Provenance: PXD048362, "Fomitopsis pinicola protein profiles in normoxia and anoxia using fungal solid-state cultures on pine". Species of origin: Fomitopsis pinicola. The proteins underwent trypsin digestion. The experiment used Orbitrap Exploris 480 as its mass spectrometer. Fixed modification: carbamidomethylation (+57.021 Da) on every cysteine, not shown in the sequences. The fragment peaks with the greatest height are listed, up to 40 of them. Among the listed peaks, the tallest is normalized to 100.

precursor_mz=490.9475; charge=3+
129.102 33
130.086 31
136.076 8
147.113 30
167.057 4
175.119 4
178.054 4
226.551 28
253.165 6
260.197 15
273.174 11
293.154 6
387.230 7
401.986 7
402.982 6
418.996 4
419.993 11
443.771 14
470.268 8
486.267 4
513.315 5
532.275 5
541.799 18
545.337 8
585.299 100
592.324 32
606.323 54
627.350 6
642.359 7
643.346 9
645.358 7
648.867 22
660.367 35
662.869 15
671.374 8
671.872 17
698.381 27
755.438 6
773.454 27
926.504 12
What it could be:
- IRAEDILDRELK	99%
Formula: C63H111N19O21 | Monoisotopic mass: 1469.8202 Da | Precursor error: +0.3 ppm | Matched intensity: 77% | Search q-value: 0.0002
Labelled peaks:
129.102 33 y1-H2O
130.086 31 y1-NH3
136.076 8 unknown
147.113 30 y1
167.057 4 unknown
175.119 4 unknown
178.054 4 unknown
226.551 28 unknown
253.165 6 b2-NH3
260.197 15 y2
273.174 11 y4++
293.154 6 b5++
387.230 7 y6++
401.986 7 unknown
402.982 6 unknown
418.996 4 unknown
419.993 11 unknown
443.771 14 y7++
470.268 8 b4
486.267 4 unknown
513.315 5 unknown
532.275 5 unknown
541.799 18 b9++
545.337 8 y4
585.299 100 b5
592.324 32 y10-H2O++
606.323 54 b10++
627.350 6 unknown
642.359 7 y5-H2O
643.346 9 y5-NH3
645.358 7 unknown
648.867 22 unknown
660.367 35 y5
662.869 15 b11++
671.374 8 unknown
671.872 17 unknown
698.381 27 b6
755.438 6 y6-H2O
773.454 27 y6
926.504 12 b8